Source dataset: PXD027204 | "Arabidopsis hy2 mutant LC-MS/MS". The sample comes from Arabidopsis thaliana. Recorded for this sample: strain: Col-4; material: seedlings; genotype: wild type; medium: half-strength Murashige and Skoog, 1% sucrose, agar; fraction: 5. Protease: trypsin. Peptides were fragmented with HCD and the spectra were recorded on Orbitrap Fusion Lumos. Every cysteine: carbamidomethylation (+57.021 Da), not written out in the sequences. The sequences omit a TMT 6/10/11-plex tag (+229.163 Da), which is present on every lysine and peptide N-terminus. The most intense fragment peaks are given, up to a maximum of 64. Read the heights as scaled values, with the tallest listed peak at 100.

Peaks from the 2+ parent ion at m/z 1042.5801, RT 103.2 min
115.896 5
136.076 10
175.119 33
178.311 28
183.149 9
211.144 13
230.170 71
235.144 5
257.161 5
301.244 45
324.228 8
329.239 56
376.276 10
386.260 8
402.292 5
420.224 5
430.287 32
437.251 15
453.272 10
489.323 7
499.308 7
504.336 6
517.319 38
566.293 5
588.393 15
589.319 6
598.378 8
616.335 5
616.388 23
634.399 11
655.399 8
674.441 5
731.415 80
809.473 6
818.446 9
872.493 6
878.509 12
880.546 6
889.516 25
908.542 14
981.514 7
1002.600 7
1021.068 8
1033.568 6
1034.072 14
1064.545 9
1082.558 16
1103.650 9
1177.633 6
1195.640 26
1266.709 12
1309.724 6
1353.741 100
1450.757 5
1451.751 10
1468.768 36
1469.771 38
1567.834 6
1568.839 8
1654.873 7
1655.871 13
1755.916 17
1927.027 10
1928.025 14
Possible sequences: {"VTSVN(deam)SYTLPILEYVR": 0.99}
Modifications: deamidation on N5; Chemical formula: C93[13C]4H155N20[15N]O29; Precursor error: +2.5 ppm; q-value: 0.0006
Fragment assignments: 175.12 y(1), 437.25 y(3), 566.29 y(4), 889.52 y(7), 1002.60 y(8), 1103.65 y(9), 1266.71 y(10), 1353.74 y(11), 1468.77 y(12), 1567.83 y(13), 1654.87 y(14), 1755.92 y(15), 329.24 b(1), 430.29 b(2), 517.32 b(3), 616.39 b(4), 731.42 b(5), 818.45 b(6), 981.51 b(7), 1082.56 b(8), 1195.64 b(9), 257.16 y(2)-NH3, 420.22 y(3)-NH3, 872.49 y(7)-NH3, 1450.76 y(12)-H2O, 1451.75 y(12)-NH3, 499.31 b(3)-H2O, 598.38 b(4)-H2O, 1064.55 b(8)-H2O, 1177.63 b(9)-H2O, 301.24 a(1), 402.29 a(2), 489.32 a(3), 588.39 a(4), 1033.57 parent-H2O²⁺, 1034.07 parent-NH3²⁺, 183.15 LP-CO internal, 211.14 LP internal, 324.23 LPI internal, 453.27 PILE internal, 616.34 PILEY internal, 136.08 Y immonium, 230.17 cleaved tag, 1469.77 y(12) M+1, 1568.84 y(13) M+1, 1655.87 y(14) M+1